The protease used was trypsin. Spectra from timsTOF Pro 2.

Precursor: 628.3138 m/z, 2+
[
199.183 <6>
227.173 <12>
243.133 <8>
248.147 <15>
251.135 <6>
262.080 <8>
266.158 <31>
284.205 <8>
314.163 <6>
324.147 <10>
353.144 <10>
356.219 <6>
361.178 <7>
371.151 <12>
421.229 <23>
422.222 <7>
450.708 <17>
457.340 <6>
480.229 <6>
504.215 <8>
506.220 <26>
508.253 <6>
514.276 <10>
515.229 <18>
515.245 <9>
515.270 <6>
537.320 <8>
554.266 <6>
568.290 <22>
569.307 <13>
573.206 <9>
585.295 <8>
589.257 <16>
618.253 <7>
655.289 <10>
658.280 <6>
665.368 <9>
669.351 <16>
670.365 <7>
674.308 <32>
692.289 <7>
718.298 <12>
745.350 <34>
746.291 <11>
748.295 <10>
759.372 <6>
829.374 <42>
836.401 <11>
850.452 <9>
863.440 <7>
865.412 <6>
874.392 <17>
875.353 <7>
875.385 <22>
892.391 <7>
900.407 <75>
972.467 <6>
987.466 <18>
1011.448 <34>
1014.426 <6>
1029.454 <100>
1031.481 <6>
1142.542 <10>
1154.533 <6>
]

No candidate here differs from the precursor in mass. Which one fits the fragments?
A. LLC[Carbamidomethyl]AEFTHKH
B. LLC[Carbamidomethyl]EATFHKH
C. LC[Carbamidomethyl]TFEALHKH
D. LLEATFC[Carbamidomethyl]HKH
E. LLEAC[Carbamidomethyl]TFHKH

Answer: E
b and y ions matched to peaks: 7 for A, 8 for B, 3 for C, 10 for D and 12 for E.

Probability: 99%
Fragment annotation:
- 1029.454: y(8)
- 900.407: y(7)
- 829.374: y(6)
- 1011.448: y(8)-H2O
- 266.158: y(2)-H2O
- 506.220: y(8)-H2O^2
- 421.229: y(3)
- 568.290: y(4)
- 515.229: y(8)^2
- 450.708: y(7)^2
- 669.351: y(5)
- 227.173: b(2)
- 514.276: internal TFHK
- 1142.542: y(9)
- 243.133: internal LE
- 972.467: b(8)
- 199.183: a(2)
- 356.219: b(3)